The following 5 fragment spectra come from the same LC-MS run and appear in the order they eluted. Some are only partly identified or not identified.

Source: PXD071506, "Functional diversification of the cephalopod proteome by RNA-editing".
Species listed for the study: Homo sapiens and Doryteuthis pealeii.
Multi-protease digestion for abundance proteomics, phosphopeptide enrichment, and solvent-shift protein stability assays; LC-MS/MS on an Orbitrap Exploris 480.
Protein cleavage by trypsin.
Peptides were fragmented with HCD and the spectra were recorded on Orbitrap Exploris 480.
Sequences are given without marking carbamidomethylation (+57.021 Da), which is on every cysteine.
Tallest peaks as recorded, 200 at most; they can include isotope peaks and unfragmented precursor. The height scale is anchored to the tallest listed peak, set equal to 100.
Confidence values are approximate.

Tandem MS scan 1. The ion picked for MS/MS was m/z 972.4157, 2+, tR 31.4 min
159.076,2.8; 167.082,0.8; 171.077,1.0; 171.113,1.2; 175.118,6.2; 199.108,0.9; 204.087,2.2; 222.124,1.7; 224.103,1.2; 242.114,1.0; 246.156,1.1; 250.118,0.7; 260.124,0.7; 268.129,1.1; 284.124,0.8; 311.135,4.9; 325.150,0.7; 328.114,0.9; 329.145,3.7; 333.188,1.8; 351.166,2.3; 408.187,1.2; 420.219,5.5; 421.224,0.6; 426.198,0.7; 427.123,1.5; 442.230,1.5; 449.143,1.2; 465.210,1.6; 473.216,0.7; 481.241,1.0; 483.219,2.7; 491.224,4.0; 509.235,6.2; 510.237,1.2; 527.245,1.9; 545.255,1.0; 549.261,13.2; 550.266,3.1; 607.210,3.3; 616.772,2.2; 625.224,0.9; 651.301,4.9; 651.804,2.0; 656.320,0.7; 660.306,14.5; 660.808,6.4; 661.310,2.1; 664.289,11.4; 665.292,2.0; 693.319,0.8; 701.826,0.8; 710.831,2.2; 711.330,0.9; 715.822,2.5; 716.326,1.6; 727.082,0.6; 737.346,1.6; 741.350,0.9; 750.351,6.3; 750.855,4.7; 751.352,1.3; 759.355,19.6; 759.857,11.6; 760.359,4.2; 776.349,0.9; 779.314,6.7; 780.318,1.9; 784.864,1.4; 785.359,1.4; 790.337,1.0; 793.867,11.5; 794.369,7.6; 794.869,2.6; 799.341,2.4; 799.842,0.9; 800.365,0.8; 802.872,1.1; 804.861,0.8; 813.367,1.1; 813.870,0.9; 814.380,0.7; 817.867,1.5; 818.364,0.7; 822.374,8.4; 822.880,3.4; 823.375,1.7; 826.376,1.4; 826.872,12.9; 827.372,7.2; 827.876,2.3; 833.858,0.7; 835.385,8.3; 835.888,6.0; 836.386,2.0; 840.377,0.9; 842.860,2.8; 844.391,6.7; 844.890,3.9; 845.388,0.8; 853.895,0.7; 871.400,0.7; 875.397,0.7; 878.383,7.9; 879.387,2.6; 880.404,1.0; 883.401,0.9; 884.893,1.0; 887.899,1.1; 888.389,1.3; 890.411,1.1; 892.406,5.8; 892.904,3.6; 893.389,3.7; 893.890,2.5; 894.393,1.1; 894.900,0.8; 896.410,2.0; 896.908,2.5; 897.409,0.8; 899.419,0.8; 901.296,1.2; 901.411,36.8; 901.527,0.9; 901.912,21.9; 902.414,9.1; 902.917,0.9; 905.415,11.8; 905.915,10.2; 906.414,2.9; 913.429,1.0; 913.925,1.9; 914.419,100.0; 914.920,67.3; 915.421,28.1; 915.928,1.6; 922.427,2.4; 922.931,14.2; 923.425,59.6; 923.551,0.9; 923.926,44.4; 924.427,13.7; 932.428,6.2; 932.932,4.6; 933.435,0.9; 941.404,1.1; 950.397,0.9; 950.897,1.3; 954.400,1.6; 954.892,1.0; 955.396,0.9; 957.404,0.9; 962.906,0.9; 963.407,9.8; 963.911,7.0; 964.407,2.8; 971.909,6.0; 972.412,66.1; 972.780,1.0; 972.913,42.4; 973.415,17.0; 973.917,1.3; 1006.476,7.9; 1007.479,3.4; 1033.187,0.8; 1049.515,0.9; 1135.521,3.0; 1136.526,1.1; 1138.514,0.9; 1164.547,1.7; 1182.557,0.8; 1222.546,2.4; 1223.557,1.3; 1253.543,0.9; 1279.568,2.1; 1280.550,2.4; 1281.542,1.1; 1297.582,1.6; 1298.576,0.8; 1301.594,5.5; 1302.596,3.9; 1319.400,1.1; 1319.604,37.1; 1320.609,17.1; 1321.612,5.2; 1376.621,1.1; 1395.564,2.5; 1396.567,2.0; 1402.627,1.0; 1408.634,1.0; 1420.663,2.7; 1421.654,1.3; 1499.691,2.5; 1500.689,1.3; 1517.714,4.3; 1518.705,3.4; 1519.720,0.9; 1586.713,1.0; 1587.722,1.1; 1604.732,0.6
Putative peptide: SATS(ph)PTPSEKVDDESSAR, probability 95%
Error: +0.6 ppm
Fragment annotation: 972.412 p(2+), 923.425 p-H3PO4(2+), 923.926 p-H3PO4(2+)+i, 972.913 p(2+)+i, 1319.604 y12, 759.355 y14(2+), 1320.609 y12+i, 973.415 p(2+)+2i, 660.306 y12(2+), 924.427 p-H3PO4(2+)+2i, 549.261 y5, 759.857 y14(2+)+i, 793.867 y15-H3PO4(2+), 664.289 y6, 963.407 p-H2O(2+), 878.383 y8, 1006.476 y9, 794.369 y15-H3PO4(2+)+i, 963.911 p-H2O(2+)+i, 844.391 y16-H3PO4(2+), 779.314 y7, 660.808 y12(2+)+i, 750.351 y14-H2O(2+), 175.118 y1, 420.219 y4, 1301.594 y12-H2O, 1321.612 y12+2i, 651.301 y12-H2O(2+), 750.855 y14-H2O(2+)+i, 1517.714 y14, 760.359 y14(2+)+2i, 1302.596 y12-H2O+i, 844.890 y16-H3PO4(2+)+i, 329.145 b4-H3PO4, 1518.705 y14+i, 1007.479 y9+i, 607.210 b6-H2O, 550.266 y5+i, 1135.521 y10, 964.407 p-H2O(2+)+2i, 842.860 y15(2+), 159.076 b2, 1420.663 y13, 794.869 y15-H3PO4(2+)+2i, 879.387 y8+i, 1499.691 y14-H2O, 1395.564 b13, 1222.546 y11, 710.831 y13(2+), 661.310 y12(2+)+2i, 665.292 y6+i, 1396.567 b13+i, 651.804 y12-H2O(2+)+i, 527.245 b6-H3PO4, 780.318 y7+i, 333.188 y3, 1297.582 b13-H3PO4, 427.123 b4, 442.230 PSEK internal, 751.352 y14-H2O(2+)+2i, 1500.689 y14-H2O+i, 973.917 p(2+)+3i, 1223.557 y11+i, 171.113 PT-CO internal, 1136.526 y10+i, 1587.722 y15-H3PO4+i, 246.156 y2, 1586.713 y15-H3PO4, 242.114 b3-H2O, 1519.720 y14+2i, 711.330 y13(2+)+i, 840.377 b9-H3PO4, 199.108 PT internal, 625.224 b6, 701.826 y13-H2O(2+), 1298.576 b13-H3PO4+i, 845.388 y16-H3PO4(2+)+2i, 1182.557 b12-H3PO4, 426.198 b5-H3PO4, 260.124 b3, 656.320 PSEKVD internal, 421.224 y4+i

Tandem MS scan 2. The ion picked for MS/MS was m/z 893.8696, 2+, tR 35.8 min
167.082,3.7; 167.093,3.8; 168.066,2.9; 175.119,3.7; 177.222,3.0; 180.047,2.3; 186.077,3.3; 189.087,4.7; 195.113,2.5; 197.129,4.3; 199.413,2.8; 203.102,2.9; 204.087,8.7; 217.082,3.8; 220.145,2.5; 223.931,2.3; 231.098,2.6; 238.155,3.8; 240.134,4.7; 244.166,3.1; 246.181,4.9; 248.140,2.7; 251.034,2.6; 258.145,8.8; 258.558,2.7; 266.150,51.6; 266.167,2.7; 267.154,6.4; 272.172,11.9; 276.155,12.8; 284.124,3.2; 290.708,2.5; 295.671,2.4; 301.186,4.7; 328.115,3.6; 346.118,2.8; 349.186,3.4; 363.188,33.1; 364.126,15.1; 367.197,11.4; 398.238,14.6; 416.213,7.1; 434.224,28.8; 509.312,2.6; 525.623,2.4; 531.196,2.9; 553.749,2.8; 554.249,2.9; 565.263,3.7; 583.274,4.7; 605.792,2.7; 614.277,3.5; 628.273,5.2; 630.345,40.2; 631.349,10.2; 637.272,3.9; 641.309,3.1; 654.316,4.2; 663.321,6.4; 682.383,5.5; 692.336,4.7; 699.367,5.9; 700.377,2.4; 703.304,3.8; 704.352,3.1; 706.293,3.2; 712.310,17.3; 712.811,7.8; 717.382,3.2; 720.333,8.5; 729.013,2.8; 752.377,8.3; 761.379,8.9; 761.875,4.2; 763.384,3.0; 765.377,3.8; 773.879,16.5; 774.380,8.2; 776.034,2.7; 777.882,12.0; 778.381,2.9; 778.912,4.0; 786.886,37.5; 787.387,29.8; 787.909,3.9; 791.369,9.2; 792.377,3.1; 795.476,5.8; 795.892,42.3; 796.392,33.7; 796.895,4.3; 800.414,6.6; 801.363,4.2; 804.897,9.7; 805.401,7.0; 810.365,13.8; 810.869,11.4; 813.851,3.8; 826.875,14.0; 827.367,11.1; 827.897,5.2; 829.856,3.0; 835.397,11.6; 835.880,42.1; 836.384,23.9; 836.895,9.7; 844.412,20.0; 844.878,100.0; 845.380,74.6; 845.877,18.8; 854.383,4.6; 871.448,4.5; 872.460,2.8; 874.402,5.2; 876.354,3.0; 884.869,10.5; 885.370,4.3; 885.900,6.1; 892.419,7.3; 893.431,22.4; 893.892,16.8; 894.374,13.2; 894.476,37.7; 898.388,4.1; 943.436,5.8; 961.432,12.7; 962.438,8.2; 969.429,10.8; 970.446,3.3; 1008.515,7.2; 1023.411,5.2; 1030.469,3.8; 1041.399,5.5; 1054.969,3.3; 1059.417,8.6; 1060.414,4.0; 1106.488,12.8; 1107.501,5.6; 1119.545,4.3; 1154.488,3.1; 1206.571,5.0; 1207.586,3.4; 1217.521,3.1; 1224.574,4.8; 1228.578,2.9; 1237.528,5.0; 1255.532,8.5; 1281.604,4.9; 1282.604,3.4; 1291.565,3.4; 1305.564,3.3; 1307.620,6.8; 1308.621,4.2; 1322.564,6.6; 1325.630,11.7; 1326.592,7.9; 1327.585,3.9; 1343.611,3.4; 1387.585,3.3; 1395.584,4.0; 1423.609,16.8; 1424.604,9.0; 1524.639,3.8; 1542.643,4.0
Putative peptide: S(ph)PVTSEHATS(ph)PVASEK, probability 80%; S(ph)PVTSEHAT(ph)SPVASEK, probability 20%
Fragment annotation for the leading candidate: 844.878 p-H3PO4(2+), 845.380 p-H3PO4(2+)+i, 266.150 b3-H3PO4, 630.345 y6, 363.188 y3, 434.224 y4, 845.877 p-H3PO4(2+)+2i, 712.310 y13(2+), 1423.609 y13, 364.126 b3, 810.365 y15(2+), 1106.488 y10, 276.155 y2, 1325.630 y13-H3PO4, 367.197 b4-H3PO4, 810.869 y15(2+)+i, 969.429 y9, 884.869 p-H2O(2+), 631.349 y6+i, 791.369 b8-H3PO4, 1424.604 y13+i, 761.379 y15-H3PO4(2+), 258.145 y2-H2O, 1059.417 b10-H3PO4, 720.333 b7-H3PO4, 1255.532 b12-H3PO4, 712.811 y13(2+)+i, 1008.515 y10-H3PO4, 416.213 y4-H2O, 1322.564 y12, 800.414 y8-H3PO4, 267.154 b3-H3PO4+i, 663.321 y13-H3PO4(2+), 699.367 y7-H3PO4, 1107.501 y10+i, 628.273 b12-H3PO4(2+), 1224.574 y12-H3PO4, 189.087 TS internal, 583.274 b6-H3PO4, 871.448 y9-H3PO4, 197.129 PV internal, 885.370 p-H2O(2+)+i, 761.875 y15-H3PO4(2+)+i, 801.363 y15-H2O(2+), 898.388 y8, 1060.414 b10-H3PO4+i, 1542.643 b15-H3PO4, 703.304 y13-H2O(2+), 217.082 SE internal, 167.082 b2-H3PO4, 1217.521 y11-H2O, 792.377 b8-H3PO4+i, 554.249 y10(2+)+i, 346.118 b3-H2O, 553.749 y10(2+)

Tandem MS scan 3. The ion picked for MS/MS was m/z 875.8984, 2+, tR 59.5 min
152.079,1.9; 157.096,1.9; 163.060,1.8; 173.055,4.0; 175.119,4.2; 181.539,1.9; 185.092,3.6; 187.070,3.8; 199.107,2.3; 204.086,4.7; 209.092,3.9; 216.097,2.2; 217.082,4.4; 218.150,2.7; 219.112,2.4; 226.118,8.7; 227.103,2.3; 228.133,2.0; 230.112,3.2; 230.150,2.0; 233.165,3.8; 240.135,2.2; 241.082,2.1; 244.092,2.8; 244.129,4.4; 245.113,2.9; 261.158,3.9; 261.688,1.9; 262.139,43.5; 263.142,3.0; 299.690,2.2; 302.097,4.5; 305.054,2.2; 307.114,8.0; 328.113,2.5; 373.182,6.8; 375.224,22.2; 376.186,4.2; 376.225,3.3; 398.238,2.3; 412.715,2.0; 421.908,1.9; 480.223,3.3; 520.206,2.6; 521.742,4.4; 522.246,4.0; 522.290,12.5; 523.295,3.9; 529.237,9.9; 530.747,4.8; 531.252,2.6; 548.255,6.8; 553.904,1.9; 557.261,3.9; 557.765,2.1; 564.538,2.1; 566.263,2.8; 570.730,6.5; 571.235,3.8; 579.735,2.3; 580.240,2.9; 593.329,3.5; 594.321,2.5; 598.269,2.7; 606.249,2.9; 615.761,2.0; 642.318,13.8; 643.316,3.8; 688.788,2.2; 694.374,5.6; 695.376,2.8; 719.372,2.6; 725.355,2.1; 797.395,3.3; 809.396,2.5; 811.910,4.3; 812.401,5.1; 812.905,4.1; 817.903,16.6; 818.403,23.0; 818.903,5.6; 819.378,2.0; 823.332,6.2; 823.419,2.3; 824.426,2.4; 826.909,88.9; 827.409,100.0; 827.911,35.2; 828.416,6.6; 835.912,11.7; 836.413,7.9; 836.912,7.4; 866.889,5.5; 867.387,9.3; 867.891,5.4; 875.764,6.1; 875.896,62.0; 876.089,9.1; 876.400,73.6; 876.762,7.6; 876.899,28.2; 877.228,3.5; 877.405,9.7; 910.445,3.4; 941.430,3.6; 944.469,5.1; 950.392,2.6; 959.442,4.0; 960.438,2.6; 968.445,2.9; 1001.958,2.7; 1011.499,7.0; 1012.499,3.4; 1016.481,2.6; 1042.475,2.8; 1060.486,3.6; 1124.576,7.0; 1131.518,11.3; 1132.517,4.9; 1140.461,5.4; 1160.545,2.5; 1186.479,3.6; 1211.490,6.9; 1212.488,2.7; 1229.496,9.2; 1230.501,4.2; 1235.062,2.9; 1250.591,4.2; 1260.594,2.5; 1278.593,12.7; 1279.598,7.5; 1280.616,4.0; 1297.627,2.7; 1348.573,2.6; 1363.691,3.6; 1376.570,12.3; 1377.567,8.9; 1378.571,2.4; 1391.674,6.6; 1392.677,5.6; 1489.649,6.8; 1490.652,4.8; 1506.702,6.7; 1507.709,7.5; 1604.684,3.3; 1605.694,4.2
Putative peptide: SERSS(ph)ITSETAFIDK, probability 60%; SERS(ph)SITSETAFIDK, probability 35%
Fragment annotation for the leading candidate: 827.409 p-H3PO4(2+)+i, 826.909 p-H3PO4(2+), 876.400 p(2+)+i, 875.896 p(2+), 262.139 y2, 827.911 p-H3PO4(2+)+2i, 876.899 p(2+)+2i, 375.224 y3, 642.318 b6-H3PO4, 1278.593 b12-H3PO4, 522.290 y4, 1376.570 b12, 1131.518 b11-H3PO4, 529.237 b5-H3PO4, 877.405 p(2+)+3i, 867.387 p-NH3(2+), 1229.496 b11, 1377.567 b12+i, 1507.709 b14-H3PO4+i, 1279.598 b12-H3PO4+i, 1124.576 y10, 1011.499 y9, 1211.490 b11-H2O, 1489.649 b13, 373.182 b3, 1506.702 b14-H3PO4, 828.416 p-H3PO4(2+)+3i, 1391.674 b13-H3PO4, 570.730 b10-H2O(2+), 823.332 b7-H2O, 1392.677 b13-H3PO4+i, 694.374 y6, 866.889 p-H2O(2+), 867.891 p-NH3(2+)+i, 1140.461 b10-H2O, 1132.517 b11-H3PO4+i, 530.747 b10-H3PO4(2+), 1490.652 b13+i, 244.129 y2-H2O, 217.082 b2, 1605.694 b14+i, 376.186 FID internal, 1230.501 b11+i, 959.442 b9-H3PO4, 261.158 FI internal, 523.295 y4+i, 643.316 b6-H3PO4+i, 233.165 FI-CO internal, 571.235 b10-H2O(2+)+i, 1060.486 b10-H3PO4, 593.329 y5, 1012.499 y9+i, 910.445 y8, 376.225 y3+i, 1604.684 b14, 480.223 b9-H3PO4(2+), 263.142 y2+i, 580.240 b10(2+)+i, 606.249 b11-H2O(2+), 245.113 y2-NH3, 695.376 y6+i, 566.263 b11-H3PO4(2+), 1212.488 b11-H2O+i, 531.252 b10-H3PO4(2+)+i, 1348.573 a12, 960.438 b9-H3PO4+i, 520.206 b9-H2O(2+), 1378.571 b12+2i, 824.426 y7+i, 219.112 AF internal, 579.735 b10(2+), 823.419 y7, 688.788 b12(2+)

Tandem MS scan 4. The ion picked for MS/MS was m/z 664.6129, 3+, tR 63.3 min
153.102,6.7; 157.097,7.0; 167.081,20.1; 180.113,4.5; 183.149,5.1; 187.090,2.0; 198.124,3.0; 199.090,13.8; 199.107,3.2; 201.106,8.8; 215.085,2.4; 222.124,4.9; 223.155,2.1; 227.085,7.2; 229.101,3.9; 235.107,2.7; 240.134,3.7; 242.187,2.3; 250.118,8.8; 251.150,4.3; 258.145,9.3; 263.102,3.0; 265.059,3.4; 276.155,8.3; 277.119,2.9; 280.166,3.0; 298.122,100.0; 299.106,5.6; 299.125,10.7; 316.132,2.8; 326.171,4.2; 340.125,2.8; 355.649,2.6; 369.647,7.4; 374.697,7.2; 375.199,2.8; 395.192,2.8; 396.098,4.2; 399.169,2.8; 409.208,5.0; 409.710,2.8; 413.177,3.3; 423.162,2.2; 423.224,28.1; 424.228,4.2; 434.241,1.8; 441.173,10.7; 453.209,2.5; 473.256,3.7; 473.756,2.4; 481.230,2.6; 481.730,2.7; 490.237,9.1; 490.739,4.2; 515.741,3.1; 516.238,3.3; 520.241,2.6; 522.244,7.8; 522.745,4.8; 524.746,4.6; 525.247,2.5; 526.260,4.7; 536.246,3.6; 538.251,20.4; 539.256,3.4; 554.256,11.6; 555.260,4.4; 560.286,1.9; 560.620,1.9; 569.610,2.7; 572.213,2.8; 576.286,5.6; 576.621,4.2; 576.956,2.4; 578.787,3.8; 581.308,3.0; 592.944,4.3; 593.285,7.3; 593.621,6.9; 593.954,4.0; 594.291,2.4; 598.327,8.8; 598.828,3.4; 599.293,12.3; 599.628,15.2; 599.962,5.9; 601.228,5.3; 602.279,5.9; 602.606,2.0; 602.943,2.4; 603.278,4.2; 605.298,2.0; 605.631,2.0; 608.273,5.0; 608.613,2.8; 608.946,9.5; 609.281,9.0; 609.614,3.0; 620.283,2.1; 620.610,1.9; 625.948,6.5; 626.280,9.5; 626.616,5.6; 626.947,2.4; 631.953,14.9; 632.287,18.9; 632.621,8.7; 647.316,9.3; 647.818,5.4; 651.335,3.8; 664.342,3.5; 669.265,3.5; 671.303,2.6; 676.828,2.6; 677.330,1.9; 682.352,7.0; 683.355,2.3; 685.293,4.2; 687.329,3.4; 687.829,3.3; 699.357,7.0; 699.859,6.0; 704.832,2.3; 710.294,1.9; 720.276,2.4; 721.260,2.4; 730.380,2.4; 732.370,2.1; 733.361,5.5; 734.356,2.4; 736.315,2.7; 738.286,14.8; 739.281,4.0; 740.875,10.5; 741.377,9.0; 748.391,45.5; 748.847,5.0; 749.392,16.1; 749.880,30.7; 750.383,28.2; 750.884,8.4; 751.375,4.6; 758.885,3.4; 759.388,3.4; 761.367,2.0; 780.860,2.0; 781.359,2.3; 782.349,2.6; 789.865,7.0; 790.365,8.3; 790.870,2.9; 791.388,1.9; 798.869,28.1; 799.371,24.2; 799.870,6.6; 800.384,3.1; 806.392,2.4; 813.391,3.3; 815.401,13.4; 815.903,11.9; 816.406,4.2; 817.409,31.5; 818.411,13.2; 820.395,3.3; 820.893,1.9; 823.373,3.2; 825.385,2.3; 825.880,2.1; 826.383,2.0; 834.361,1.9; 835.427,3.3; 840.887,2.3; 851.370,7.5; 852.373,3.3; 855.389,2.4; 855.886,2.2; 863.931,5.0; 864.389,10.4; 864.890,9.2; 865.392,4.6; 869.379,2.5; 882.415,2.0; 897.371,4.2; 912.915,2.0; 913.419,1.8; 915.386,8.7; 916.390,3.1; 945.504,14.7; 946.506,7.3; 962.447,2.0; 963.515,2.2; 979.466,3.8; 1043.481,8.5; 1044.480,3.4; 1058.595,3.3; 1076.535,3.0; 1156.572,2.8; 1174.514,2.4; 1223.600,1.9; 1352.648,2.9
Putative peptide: S(ph)PMTSDHIKS(ph)PIDFEK, probability 99%
Error: +1.0 ppm
Fragment annotation: 298.122 b3-H3PO4, 748.391 y6, 817.409 y7-H3PO4, 749.880 y13-H3PO4(2+), 750.383 y13-H3PO4(2+)+i, 423.224 y3, 798.869 y13(2+), 799.371 y13(2+)+i, 538.251 y4, 167.081 b2-H3PO4, 632.287 p-H3PO4(3+)+i, 749.392 y6+i, 631.953 p-H3PO4(3+), 738.286 b7-H3PO4, 945.504 y8-H3PO4, 815.401 y14-H3PO4(2+), 818.411 y7-H3PO4+i, 815.903 y14-H3PO4(2+)+i, 299.125 b3-H3PO4+i, 441.173 TSDH internal, 864.389 y14(2+), 608.946 y15(3+), 258.145 y2-H2O, 647.316 y10(2+), 864.890 y14(2+)+i, 490.237 b9-H3PO4(2+), 609.281 y15(3+)+i, 598.327 y10-H3PO4(2+), 201.106 PM-CO internal, 632.621 p-H3PO4(3+)+2i, 915.386 y7, 1043.481 y8, 750.884 y13-H3PO4(2+)+2i, 276.155 y2, 790.365 y13-H2O(2+)+i, 522.244 y8(2+), 851.370 b8-H3PO4, 369.647 b7-H3PO4(2+), 946.506 y8-H3PO4+i, 374.697 y6(2+), 789.865 y13-H2O(2+), 699.357 y12-H3PO4(2+), 799.870 y13(2+)+2i, 699.859 y12-H3PO4(2+)+i, 602.279 PIDFE internal, 647.818 y10(2+)+i, 601.228 b6-H3PO4, 409.208 y7-H3PO4(2+), 863.931 y15-H3PO4(2+), 522.745 y8(2+)+i, 865.392 y14(2+)+2i, 251.150 HI internal, 396.098 b3, 490.739 b9-H3PO4(2+)+i, 897.371 y7-H2O, 816.406 y14-H3PO4(2+)+2i, 424.228 y3+i, 326.171 y5(2+), 603.278 PIDFE internal+i, 229.101 PM internal, 979.466 b9-H3PO4, 578.787 y9(2+), 651.335 y5, 473.256 y8-H3PO4(2+), 669.265 PMTSDH internal, 265.059 b2, 598.828 y10-H3PO4(2+)+i, 1044.480 y8+i, 539.256 y4+i, 852.373 b8-H3PO4+i, 1058.595 y9-H3PO4, 916.390 y7+i, 609.614 y15(3+)+2i, 263.102 DF internal, 277.119 FE internal, 790.870 y13-H2O(2+)+2i, 375.199 y6(2+)+i, 1156.572 y9, 399.169 b4-H3PO4, 409.710 y7-H3PO4(2+)+i, 340.125 SDH internal, 736.315 b13-H3PO4(2+), 235.107 DF-CO internal, 520.241 y4-H2O, 453.209 SDHI internal, 730.380 y6-H2O, 473.756 y8-H3PO4(2+)+i, 855.389 y14-H2O(2+), 242.187 IK internal, 704.832 y11(2+), 855.886 y14-H2O(2+)+i, 223.155 HI-CO internal, 912.915 y15(2+), 913.419 y15(2+)+i

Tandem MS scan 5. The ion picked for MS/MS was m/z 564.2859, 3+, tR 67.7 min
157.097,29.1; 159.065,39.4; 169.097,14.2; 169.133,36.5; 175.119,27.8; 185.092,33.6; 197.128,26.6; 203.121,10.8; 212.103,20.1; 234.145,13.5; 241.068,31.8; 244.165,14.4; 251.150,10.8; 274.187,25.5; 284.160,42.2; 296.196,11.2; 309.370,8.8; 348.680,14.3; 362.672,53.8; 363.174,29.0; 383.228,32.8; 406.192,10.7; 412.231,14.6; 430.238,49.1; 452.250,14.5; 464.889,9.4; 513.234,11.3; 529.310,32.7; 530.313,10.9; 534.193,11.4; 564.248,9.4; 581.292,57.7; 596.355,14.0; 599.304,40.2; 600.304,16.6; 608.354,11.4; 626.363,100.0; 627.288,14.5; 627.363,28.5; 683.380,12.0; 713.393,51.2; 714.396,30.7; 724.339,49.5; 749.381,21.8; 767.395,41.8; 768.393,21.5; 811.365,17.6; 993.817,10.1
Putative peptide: SPVVSEPAISPVSS(ph)VR, probability 70%; SPVVSEPAISPVS(ph)SVR, probability 30%
Fragment annotation for the leading candidate: 626.363 y6-H3PO4, 581.292 b6-H2O, 362.672 y6(2+), 713.393 y7-H3PO4, 724.339 y6, 430.238 y4-H3PO4, 284.160 b3, 767.395 b8, 599.304 b6, 169.133 PV-CO internal, 185.092 b2, 383.228 b4, 529.310 y5-H3PO4, 714.396 y7-H3PO4+i, 157.097 a2, 363.174 y6(2+)+i, 627.363 y6-H3PO4+i, 175.119 y1, 197.128 PV internal, 274.187 y2, 749.381 b8-H2O, 768.393 b8+i, 811.365 y7, 600.304 b6+i, 452.250 b5-H2O, 627.288 y5, 169.097 PA internal, 296.196 PVV internal, 530.313 y5-H3PO4+i, 406.192 y7(2+)